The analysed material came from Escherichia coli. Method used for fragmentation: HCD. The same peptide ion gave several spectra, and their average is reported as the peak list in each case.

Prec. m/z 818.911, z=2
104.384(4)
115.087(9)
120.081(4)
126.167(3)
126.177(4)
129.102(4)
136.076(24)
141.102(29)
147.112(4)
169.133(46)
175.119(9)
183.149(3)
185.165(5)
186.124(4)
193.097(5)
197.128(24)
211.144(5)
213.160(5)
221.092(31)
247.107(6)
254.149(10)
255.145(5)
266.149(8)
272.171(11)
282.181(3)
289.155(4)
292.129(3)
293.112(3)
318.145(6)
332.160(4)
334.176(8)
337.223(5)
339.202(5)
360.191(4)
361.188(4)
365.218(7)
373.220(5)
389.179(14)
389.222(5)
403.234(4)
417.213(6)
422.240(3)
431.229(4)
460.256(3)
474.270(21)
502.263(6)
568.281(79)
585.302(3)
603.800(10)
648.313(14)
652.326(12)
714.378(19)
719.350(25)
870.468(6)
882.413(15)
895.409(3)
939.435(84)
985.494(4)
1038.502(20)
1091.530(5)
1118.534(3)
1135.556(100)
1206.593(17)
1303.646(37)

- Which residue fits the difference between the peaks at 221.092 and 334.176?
  Measured gap 113.084 versus residue mass 113.084: a match to leucine or isoleucine (L/I).

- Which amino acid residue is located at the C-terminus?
  Arginine, R.

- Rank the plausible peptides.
  YGLPAPVGYAC[+71.0371]TTPR, firm, 99%

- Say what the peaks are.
  136.076  imm(Y)
169.133  internal PV-CO
175.119  y1
183.149  internal LP-CO
193.097  a2
197.128  internal PV
211.144  internal LP
221.092  b2
254.149  internal PVG
255.145  y2-NH3
266.149  internal PAP
272.171  y2
282.181  internal LPA
292.129  internal GYA
334.176  b3
339.202  internal GLPA
365.218  internal PAPV
373.220  y3
403.234  a4
417.213  internal PVGY
422.240  internal PAPVG
431.229  b4
474.270  y4
502.263  b5
568.281  y10++
585.302  internal PAPVGY
603.800  y11++
648.313  y5
652.326  y12++
719.350  y6
882.413  y7
939.435  y8
1038.502  y9
1118.534  y10-NH3
1135.556  y10
1206.593  y11
1303.646  y12

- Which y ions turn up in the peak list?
  y1, y2, y3, y4, y5, y6, y7, y8, y9, y10, y11 and y12.

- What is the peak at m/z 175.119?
  m/z 175.119 is due to y1, that is, the last residue (R), charge 1+.